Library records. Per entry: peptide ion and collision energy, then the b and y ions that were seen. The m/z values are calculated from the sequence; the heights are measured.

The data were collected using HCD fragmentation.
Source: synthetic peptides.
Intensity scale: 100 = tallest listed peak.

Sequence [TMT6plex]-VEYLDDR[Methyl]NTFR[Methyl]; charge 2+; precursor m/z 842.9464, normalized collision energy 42
189.135 96 y1
329.239 81 b1
336.203 15 y2
361.209 22 y5++
418.722 24 y6++
437.251 9 y3
458.281 100 b2
551.294 36 y4
621.345 49 b3
721.410 6 y5
734.429 19 b4
849.456 43 b5
964.482 29 b6
1496.758 5 b10

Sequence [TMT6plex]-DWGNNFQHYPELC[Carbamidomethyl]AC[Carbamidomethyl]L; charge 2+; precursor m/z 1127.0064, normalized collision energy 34
292.133 25 y2
345.197 52 b1
363.170 5 y3
523.200 9 y4
531.276 15 b2
588.298 10 b3
614.788 62 b8++
636.284 4 y5
696.320 29 b9++
702.341 19 b4
809.368 15 b11++
816.384 46 b5
862.380 21 y7
865.910 8 b12++
945.925 4 b13++
963.452 39 b6
1025.443 7 y8
1091.511 100 b7
1228.570 45 b8
1391.633 14 b9

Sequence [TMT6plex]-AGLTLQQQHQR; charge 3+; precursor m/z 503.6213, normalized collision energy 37
175.119 37 y1
220.622 7 y3++
301.207 5 b1
303.178 18 y2
358.229 23 b2
440.236 27 y3
471.313 53 b3
568.295 27 y4
572.361 100 b4
685.445 24 b5
696.354 35 y5
813.503 12 b6
824.412 23 y6
937.496 7 y7
941.562 5 b7

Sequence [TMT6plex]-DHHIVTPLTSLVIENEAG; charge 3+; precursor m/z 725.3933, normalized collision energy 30
147.076 7 y2
276.119 3 y3
310.161 21 b3++
345.197 9 b1
366.703 18 b4++
390.162 4 y4
416.237 12 b5++
466.761 14 b6++
482.256 10 b2
571.830 15 b8++
619.315 8 b3
622.353 16 b9++
665.869 39 b10++
722.411 62 b11++
732.399 8 b4
771.946 100 b12++
828.488 11 b13++
831.467 13 b5
893.009 11 b14++
915.491 5 y17++
932.515 16 b6
950.031 6 b15++

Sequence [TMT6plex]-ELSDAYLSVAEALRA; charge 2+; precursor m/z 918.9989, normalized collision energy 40
246.156 12 y2
359.213 100 b1
430.277 42 y4
472.297 30 b2
559.320 25 y5
630.357 9 y6
674.356 100 b4
729.425 6 y7
745.393 74 b5
816.457 21 y8
874.475 5 b14++
908.456 64 b6
929.541 12 y9
1021.540 21 b7
1092.605 33 y10
1108.572 15 b8
1163.642 60 y11
1278.669 12 y12
1365.701 18 y13
1407.720 10 b11
1478.785 14 y14

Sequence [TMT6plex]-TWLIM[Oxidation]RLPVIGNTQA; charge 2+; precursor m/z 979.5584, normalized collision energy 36
218.114 21 y2
319.161 15 y3
331.218 100 b1
433.204 2 y4
490.226 5 y5
517.297 66 b2
580.347 3 b7++
603.310 14 y6
628.873 5 b8++
630.381 86 b3
678.407 17 b9++
734.949 7 b10++
743.465 57 b4
763.460 3 b11++
799.431 25 y8
820.481 10 b12++
871.005 7 b13++
890.501 5 b5
935.035 6 b14++
1046.602 6 b6
1068.616 17 y10
1159.686 4 b7
1215.651 3 y11
1441.820 3 y13
1741.003 8 b13

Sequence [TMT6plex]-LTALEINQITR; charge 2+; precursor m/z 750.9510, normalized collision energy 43
175.119 100 y1
276.167 18 y2
316.180 3 y5++
343.254 62 b1
389.251 10 y3
444.302 47 b2
515.339 52 b3
529.304 2 y9++
628.423 39 b4
631.352 7 y5
744.436 18 y6
757.466 65 b5
870.550 10 b6
873.479 5 y7
984.593 6 b7
986.563 12 y8
1057.600 4 y9
1158.648 8 y10

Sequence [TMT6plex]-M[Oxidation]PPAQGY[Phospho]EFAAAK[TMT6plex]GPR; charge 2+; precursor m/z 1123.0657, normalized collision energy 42
175.119 29 y1
272.172 23 y2
329.193 46 y3
377.206 100 b1
474.258 9 b2
523.819 6 y8++
686.451 25 y4
757.488 31 y5
828.525 32 y6
899.562 22 y7
934.966 17 y15++
1046.631 44 y8
1175.673 16 y9
1475.724 16 y11
1674.820 16 y13
1771.873 22 y14

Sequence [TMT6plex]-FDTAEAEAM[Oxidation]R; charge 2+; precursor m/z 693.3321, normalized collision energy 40
175.119 100 y1
322.154 1 y2
377.239 36 b1
393.191 9 y3
492.266 98 b2
593.313 31 b3
664.350 46 b4
793.393 73 b5
864.430 46 b6
894.399 1 y8
993.473 37 b7
1064.510 13 b8

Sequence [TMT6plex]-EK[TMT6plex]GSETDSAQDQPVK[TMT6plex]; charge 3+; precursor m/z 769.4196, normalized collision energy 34
286.702 15 y3++
359.213 9 b1
376.276 33 y1
475.344 10 y2
495.287 10 b5++
572.397 100 y3
603.324 70 b7++
646.840 30 b8++
682.359 21 b9++
700.456 28 y4
746.388 35 b10++
803.902 97 b11++
815.482 20 y5
867.931 63 b12++
943.541 8 y6
965.992 6 b14++
989.567 5 b5
1101.610 8 y8
1363.711 6 b9

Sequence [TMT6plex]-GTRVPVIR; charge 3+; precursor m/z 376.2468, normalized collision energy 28
175.119 60 y1
242.666 26 y4++
272.674 74 b3++
287.192 5 b1
288.203 12 y2
322.208 15 b4++
370.734 6 b5++
387.271 17 y3
388.239 11 b2
420.269 51 b6++
420.774 23 y7++
476.811 24 b7++
484.324 100 y4
583.393 23 y5
839.530 5 b6
840.541 2 y7

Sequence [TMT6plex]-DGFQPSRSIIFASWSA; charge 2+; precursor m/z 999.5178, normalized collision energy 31
177.087 12 y2
345.197 69 b1
363.166 19 y3
402.219 12 b2
549.287 25 b3
609.327 25 b9++
665.869 38 b10++
668.304 6 y6
677.346 62 b4
739.404 44 b11++
774.922 62 b12++
818.438 100 b13++
911.478 44 b14++
954.994 44 b15++
1217.648 6 b9
1321.690 25 y12
1330.732 12 b10
1477.800 6 b11
1548.837 6 b12
1653.838 12 y15